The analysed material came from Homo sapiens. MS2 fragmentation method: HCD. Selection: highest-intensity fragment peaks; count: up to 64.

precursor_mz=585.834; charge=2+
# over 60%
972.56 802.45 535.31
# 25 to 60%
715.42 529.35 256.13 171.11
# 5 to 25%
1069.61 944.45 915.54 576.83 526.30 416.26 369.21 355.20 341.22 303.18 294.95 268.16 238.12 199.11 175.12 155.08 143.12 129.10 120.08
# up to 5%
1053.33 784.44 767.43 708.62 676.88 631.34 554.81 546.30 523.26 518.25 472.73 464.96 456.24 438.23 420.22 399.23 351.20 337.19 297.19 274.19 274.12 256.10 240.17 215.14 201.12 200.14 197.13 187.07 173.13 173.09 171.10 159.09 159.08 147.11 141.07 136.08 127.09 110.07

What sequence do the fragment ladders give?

The precursor m/z of 585.834 at charge 2+ translates to a neutral mass of 1169.653 Da.

y series, C-terminal residue first, counted from water plus a proton (19.018):
y1 175.12: +156.10 = R
y2 303.18: +128.06 = Q
y3 416.26: +113.08 = L/I
y4 529.35: +113.09 = L/I
y5 715.42: +186.07 = W
y6 802.45: +87.03 = S
y7 915.54: +113.09 = L/I
y8 972.56: +57.02 = G
y9 1069.61: +97.05 = P
Going from the last y ion to the whole peptide (MH+): 101.05 = T

Take a proton (1.007) as the start and read the b series from the N-terminus:
b2 199.11: +198.10 = a gap that may be P + T (this step gives no order)
b3 256.13: +57.02 = G
b4 369.21: +113.08 = L/I
b5 456.24: +87.03 = S

TPGLSWLLQR matches; calculated mass 1169.656 Da. The mass differences alone cannot distinguish L from I.

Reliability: almost certain, 99%
Peak annotations:
m/z 175.12: y1
m/z 303.18: y2
m/z 416.26: y3
m/z 529.35: y4
m/z 715.42: y5
m/z 802.45: y6
m/z 915.54: y7
m/z 972.56: y8
m/z 1069.61: y9
m/z 535.31: y9^2
m/z 199.11: b2
m/z 256.13: b3
m/z 369.21: b4
m/z 456.24: b5
m/z 399.23: y3-17
m/z 784.44: y6-18
m/z 526.30: y9-18^2
m/z 238.12: b3-18
m/z 351.20: b4-18
m/z 438.23: b5-18
m/z 171.11: a2
m/z 341.22: a4
m/z 576.83: prec-18^2
m/z 127.09: int(PG-28)
m/z 155.08: int(PG)
m/z 173.13: int(LS-28)
m/z 201.12: int(LS)
m/z 268.16: int(PGL)
m/z 274.12: int(SW)
m/z 355.20: int(PGLS)
m/z 159.09: imm. W